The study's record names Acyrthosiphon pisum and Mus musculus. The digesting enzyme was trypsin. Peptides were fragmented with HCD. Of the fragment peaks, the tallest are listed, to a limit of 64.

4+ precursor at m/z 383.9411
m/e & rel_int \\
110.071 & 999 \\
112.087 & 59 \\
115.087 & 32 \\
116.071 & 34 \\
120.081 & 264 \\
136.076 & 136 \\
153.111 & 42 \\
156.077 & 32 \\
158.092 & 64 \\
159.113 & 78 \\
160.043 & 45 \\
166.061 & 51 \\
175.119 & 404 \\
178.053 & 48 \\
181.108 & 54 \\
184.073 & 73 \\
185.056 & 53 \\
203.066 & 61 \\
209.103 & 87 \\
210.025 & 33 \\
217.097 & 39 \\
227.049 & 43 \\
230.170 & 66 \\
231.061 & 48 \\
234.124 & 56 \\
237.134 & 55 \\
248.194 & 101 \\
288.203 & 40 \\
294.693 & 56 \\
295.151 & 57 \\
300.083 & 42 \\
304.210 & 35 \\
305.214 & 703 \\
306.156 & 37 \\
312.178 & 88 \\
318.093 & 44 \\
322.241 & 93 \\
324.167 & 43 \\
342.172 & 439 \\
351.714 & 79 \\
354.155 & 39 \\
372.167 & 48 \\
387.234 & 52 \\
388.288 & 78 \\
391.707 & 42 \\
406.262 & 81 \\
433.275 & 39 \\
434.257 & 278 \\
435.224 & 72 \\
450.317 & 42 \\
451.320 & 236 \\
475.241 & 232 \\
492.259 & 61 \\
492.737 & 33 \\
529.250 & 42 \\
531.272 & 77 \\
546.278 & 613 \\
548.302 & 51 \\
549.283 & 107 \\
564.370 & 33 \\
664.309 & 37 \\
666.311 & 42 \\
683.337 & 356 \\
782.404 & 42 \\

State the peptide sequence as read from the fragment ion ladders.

Precursor m/z 383.9411 at 4+ works out to 1531.735 Da neutral mass.

y series, C-terminal residue first, counted from water plus a proton (19.018):
y1 175.119: +156.101 = R
y2 312.178: +137.059 = H
y3 475.241: +163.063 = Y
y4 546.278: +71.037 = A
y5 683.337: +137.059 = H
y6 782.404: +99.067 = V
From the last y ion to the whole peptide (MH+): 750.34 = a gap of unknown composition

The b ions, taken from the N-terminus, build up from a proton (1.007):
b1 434.257: +433.250 = E with the terminal +304.21
b2 549.283: +115.026 = D
b3 664.309: +115.026 = D

b 664.309 plus y 782.404 differs from the neutral mass plus two protons by 87.04 = S

Sequence matched: (tmtpro)-EDDSVHAYHR (theoretical mass 1531.734 Da).

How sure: 99%
Ion assignments: 110.07: immonium H, 112.09: immonium R-NH3, 136.08: immonium Y, 158.09: y1-NH3, 175.12: y1, 181.11: internal HA-CO, 185.06: internal DS-H2O, 203.07: internal DS, 209.10: internal HA, 231.06: internal DD, 237.13: internal VH, 295.15: y2-NH3, 300.08: internal DDS-H2O, 305.21: intact tag, 306.16: internal SVH-H2O, 312.18: y2, 318.09: internal DDS, 324.17: internal SVH, 342.17: y5++, 372.17: internal HAY, 391.71: y6++, 406.26: a1, 434.26: b1, 435.22: y7++, 475.24: y3, 492.74: y8++, 529.25: y4-NH3, 531.27: b2-H2O, 546.28: y4, 549.28: b2, 664.31: b3, 666.31: y5-NH3, 683.34: y5, 782.40: y6